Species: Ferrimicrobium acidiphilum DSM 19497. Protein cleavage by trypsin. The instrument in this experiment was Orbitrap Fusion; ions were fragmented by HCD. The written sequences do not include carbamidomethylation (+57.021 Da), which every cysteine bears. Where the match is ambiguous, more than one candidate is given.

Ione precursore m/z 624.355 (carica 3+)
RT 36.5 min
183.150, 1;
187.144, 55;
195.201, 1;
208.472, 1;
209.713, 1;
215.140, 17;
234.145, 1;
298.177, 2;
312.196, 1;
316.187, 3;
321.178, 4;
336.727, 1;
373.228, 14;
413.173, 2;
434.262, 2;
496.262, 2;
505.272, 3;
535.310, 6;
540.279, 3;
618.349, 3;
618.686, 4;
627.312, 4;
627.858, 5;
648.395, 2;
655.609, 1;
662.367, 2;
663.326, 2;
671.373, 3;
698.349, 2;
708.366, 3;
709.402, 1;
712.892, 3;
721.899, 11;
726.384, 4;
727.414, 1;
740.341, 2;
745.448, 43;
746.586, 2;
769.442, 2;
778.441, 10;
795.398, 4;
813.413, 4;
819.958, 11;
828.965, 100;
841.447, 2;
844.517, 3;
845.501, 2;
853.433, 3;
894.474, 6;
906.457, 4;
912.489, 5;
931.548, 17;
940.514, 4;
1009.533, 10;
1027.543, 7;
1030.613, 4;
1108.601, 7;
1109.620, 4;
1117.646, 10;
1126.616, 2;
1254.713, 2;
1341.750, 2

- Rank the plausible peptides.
  1. TITLTSHSVSVPLTLSSK (prob. 99%)

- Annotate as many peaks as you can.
  * 828.97 = y(16)(2+)
* 187.14 = a(2)
* 745.45 = y(7)
* 215.14 = b(2)
* 931.55 = y(9)
* 373.23 = y(7)(2+)
* 819.96 = y(16)-18(2+)
* 721.90 = y(14)(2+)
* 778.44 = y(15)(2+)
* 1009.53 = b(10)-18
* 1117.65 = y(11)
* 1108.60 = b(11)-18
* 1027.54 = b(10)
* 535.31 = y(5)
* 627.86 = y(12)(2+)
* 1030.61 = y(10)
* 940.51 = b(9)
* 618.69 = parent-17(3+)
* 321.18 = y(3)
* 505.27 = b(10)-18(2+)
* 844.52 = y(8)
* 712.89 = y(14)-18(2+)
* 316.19 = b(3)
* 618.35 = parent-18(3+)
* 671.37 = y(13)(2+)
* 1254.71 = y(12)
* 648.40 = y(6)
* 434.26 = y(4)
* 1126.62 = b(11)
* 841.45 = b(8)
* 662.37 = y(13)-18(2+)
* 1341.75 = y(13)
* 298.18 = b(3)-18
* 769.44 = y(15)-18(2+)
* 312.20 = internal-PLT
* 234.15 = y(2)

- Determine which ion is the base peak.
  At m/z 828.965 the ion is y(16)(2+), which denotes the last 16 residues (TLTSHSVSVPLTLSSK), charge 2+.